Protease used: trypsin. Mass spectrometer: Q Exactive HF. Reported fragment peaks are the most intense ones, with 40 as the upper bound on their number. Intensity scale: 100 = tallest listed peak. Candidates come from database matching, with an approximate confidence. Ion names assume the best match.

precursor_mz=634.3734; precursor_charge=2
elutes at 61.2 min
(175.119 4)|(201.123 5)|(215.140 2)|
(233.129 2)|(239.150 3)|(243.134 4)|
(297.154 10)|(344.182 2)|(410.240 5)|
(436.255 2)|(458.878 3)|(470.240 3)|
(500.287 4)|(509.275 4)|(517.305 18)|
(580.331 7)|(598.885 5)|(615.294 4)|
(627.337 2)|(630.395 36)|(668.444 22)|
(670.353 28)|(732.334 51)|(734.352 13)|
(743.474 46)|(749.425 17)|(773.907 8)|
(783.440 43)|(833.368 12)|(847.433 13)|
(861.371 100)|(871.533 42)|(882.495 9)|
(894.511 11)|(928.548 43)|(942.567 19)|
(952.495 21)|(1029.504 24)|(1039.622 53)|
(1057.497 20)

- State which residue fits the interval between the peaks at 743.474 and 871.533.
  A residue mass of 128.059, that of glutamine (Q), matches the observed gap of 128.059.

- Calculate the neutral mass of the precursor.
  The calculation (m/z − 1.00728) × 2 returns 1266.732 Da.

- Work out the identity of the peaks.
  y1 +R: 175.119
y5: 517.305
y6 +L: 630.395
y7 +L: 743.474
y8 +Q: 871.533
y9 +A: 942.567
y10 +P: 1039.622
y5-NH3: 500.287
a2: 201.123
int. PAQ: 297.154
int. PAQL: 410.240

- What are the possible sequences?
  EVPAQLLSLAAR - near certain, 98%

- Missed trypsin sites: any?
  The peptide contains none.

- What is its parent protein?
  Uncharacterized protein (CHLRE_03g163700v5, A0A2K3DWL3), residues 566 to 577.

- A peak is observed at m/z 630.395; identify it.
  m/z 630.395 corresponds to y6, i.e. the last 6 residues (LSLAAR), charge 1+.